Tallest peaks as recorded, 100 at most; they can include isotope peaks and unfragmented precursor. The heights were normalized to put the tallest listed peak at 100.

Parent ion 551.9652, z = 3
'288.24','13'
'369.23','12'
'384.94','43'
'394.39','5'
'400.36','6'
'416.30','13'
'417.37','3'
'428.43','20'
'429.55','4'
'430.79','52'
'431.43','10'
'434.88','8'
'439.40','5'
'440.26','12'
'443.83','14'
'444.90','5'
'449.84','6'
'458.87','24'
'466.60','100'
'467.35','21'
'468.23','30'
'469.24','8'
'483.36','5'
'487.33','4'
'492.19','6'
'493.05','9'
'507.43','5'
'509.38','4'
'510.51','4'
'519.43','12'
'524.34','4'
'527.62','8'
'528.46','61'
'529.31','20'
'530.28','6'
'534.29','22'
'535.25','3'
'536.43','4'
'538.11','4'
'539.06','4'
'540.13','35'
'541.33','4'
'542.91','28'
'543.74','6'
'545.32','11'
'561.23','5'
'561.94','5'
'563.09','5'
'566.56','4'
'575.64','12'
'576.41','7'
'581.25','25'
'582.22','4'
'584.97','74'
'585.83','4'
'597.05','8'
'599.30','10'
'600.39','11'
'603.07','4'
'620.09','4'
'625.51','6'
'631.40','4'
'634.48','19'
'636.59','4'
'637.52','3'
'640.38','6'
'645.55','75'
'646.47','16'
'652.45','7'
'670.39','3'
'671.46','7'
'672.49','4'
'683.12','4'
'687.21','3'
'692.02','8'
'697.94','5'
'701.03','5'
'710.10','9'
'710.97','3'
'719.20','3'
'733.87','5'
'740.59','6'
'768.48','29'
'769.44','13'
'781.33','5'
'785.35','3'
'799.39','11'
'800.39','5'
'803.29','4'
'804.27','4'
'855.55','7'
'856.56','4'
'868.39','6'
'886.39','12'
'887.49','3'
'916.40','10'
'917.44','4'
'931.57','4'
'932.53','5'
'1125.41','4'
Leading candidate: EAADVIAESPAALQLR
P(correct): 0.99
Theoretical neutral mass: 1652.8733 Da | Precursor error: +0.3 ppm | Explained intensity: 39% | Backbone bonds with an ion: 10 of 15 | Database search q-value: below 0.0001 | Measured neutral mass: 1652.874 Da
Peak identities: y(2) at 288.24 | b(4)-H2O at 369.23 | y(7)^2 at 384.94 | y(3) at 416.30 | y(3) M+1 at 417.37 | y(8)^2 at 428.43 | b(9)^2 at 443.83 | b(5)-H2O at 468.23 | b(5)-H2O M+1 at 469.24 | y(9)^2 at 493.05 | y(10)^2 at 528.46 | b(6)-H2O at 581.25 | b(6)-H2O M+1 at 582.22 | y(11)^2 at 584.97 | b(6) at 599.30 | y(5) at 600.39 | y(12)^2 at 634.48 | b(7) at 670.39 | y(6) at 671.46 | y(6) M+1 at 672.49 | y(7) at 768.48 | y(7) M+1 at 769.44 | b(8) at 799.39 | b(8) M+1 at 800.39 | y(8) at 855.55 | y(8) M+1 at 856.56 | b(9) at 886.39 | b(9) M+1 at 887.49

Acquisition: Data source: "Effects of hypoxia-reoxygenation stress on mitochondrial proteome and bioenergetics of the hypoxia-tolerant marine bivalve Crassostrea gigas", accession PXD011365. The specimen is from Magallana gigas. Conditions of this sample: material: gill mitochondria; extract: phosphoprotein-enriched mitochondrial proteins. Enzymatic digestion was performed using trypsin. Fragment masses are of low resolution, good to about 0.5 m/z.